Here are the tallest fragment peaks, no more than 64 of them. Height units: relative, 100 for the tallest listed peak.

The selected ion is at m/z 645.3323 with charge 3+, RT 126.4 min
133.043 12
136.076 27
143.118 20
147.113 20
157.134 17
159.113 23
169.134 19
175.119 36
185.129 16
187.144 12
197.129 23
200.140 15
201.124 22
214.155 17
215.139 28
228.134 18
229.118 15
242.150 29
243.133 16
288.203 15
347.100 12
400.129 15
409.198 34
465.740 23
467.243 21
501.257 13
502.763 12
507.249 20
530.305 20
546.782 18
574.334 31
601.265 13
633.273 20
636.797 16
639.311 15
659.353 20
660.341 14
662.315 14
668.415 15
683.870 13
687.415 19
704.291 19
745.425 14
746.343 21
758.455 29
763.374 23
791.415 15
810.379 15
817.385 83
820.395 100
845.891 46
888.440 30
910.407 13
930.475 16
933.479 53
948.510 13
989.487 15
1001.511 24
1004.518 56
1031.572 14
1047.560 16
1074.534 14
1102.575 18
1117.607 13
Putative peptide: TK[+57.0215]C[+57.0215]DALAIAIGTSHGAYK [0.40]; [+57.0215]-TKC[+57.0215]DALAIAIGTSHGAYK [0.15]; TKC[+57.0215]D[+57.0215]ALAIAIGTSHGAYK [0.10]; something else [0.35]
Localization is not certain.
Observed mass: 1932.975 Da
Annotated peaks (first sequence): 133.043 [C(cam) immonium]; 136.076 [Y immonium]; 147.113 [y1]; 242.150 [AIG internal]; 347.100 [C[+57.0215]DA internal]; 409.198 [b7^2+]; 465.740 [b8^2+]; 467.243 [y9^2+]; 501.257 [b9^2+]; 502.763 [y10^2+]; 763.374 [y7]; 817.385 [b7]; 820.395 [y8]; 930.475 [b8]; 933.479 [y9]; 1001.511 [b9]; 1004.518 [y10]; 1117.607 [y11]

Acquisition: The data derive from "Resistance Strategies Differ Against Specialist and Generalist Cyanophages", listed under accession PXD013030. The sample: organism: Synechococcus; treatment: cyanophage infection. Proteins were subjected to digestion with trypsin. Data were collected with HCD fragmentation on Q Exactive.